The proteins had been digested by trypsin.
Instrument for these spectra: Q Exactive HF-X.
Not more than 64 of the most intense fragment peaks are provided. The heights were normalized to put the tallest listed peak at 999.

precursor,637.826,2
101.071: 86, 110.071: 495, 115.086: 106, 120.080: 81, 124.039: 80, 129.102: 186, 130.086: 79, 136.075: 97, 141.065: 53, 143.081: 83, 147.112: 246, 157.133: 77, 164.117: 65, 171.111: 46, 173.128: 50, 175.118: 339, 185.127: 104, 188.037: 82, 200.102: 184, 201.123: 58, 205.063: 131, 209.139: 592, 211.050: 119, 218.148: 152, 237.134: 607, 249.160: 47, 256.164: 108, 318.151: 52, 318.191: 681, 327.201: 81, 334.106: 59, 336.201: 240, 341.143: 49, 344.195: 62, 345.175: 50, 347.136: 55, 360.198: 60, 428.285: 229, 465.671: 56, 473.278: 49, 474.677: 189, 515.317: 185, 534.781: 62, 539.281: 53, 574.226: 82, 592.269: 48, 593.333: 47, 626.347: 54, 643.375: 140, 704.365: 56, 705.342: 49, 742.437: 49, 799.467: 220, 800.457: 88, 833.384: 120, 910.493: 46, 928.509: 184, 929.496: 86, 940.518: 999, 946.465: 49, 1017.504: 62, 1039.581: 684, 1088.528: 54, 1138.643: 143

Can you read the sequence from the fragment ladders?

With a charge of 2+, the precursor at m/z 637.826 amounts to 1273.637 Da as a neutral molecule.

y ladder (C-terminus first), start = water + proton (19.018):
y1 147.112: +128.094 = K
y2 218.148: +71.036 = A
y4 428.285: +210.137 = a gap that could be L/I + P
y5 515.317: +87.032 = S
y6 643.375: +128.058 = Q
y7 742.437: +99.062 = V
y8 799.467: +57.030 = G
y9 928.509: +129.042 = E
Last y ion to MH+: 346.14 = an open gap

b series, N-terminal end first, starting from the mass of a proton (1.007):
b2 143.081: +142.074 = a mass that would fit A + A
b3 200.102: +57.021 = G
b4 347.136: +147.034 = M(+15.99)

Reading, N- to C-terminus: [142.074]GM[Oxidation]EGVQS[210.137]AK (unresolved stretches are given as masses).

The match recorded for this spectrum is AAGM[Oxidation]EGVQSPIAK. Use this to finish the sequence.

142.074: AA, 142.074 by calculation
210.137: PI, 210.137 by calculation
Calculated mass 1273.634 Da; observed 1273.637 Da.

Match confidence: 99%
Fragment matches: y1 147.112, y4 428.285, y8 799.467, y1-H2O 129.102, y5 515.317, y9 928.509, b3 200.102, y2 218.148, y6 643.375, a2 115.086, Q immonium 101.071, b2 143.081, y1-NH3 130.086, GM[Oxidation]E internal 334.106, y2-NH3 201.123, b4 347.136, y6-NH3 626.347, y7 742.437, y9-H2O 910.493